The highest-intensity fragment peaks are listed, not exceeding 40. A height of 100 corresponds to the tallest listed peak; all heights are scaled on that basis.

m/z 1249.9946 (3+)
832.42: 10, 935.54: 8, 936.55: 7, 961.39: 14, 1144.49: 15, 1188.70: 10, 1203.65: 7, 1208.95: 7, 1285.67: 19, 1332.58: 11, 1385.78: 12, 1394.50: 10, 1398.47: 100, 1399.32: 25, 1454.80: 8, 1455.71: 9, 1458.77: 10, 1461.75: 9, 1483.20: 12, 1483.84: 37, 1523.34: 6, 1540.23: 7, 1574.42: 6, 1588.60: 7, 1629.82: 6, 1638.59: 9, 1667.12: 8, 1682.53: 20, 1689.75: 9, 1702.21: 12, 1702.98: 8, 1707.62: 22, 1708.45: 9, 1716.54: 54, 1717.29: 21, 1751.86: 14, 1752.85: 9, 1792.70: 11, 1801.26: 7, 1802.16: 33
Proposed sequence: AITVGNNLGLPEPALRDTLLDLEEEIEEETGVAVK [0.99]
Formula: C163H271N41O59 | Error: +4.1 ppm | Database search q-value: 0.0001
Peak labels: y8 = 832.42 | b10-H2O = 935.54 | y9 = 961.39 | y20++ or b22++ = 1144.49 | y33+++ = 1188.70 | y11 = 1203.65 | b23++ = 1208.95 | y12 = 1332.58 | b26++ = 1394.50 | y25++ = 1398.47 | y26++ = 1454.80 | b27++ = 1458.77 | y13 = 1461.75 | y27++ = 1483.20 | b28++ = 1523.34 | y28++ = 1540.23 | b30++ = 1638.59 | b31++ = 1667.12 | y31++ = 1682.53 | y15 = 1689.75 | b32++ = 1716.54 | b33++ = 1751.86 | b34++ = 1801.26

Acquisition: Organisms in this study: Bathymodiolus thermophilus and Bathymodiolus azoricus. Recorded for this sample: material: gill tissue. The peptides come from proteins digested with trypsin. Fragment tolerance: 0.5 m/z.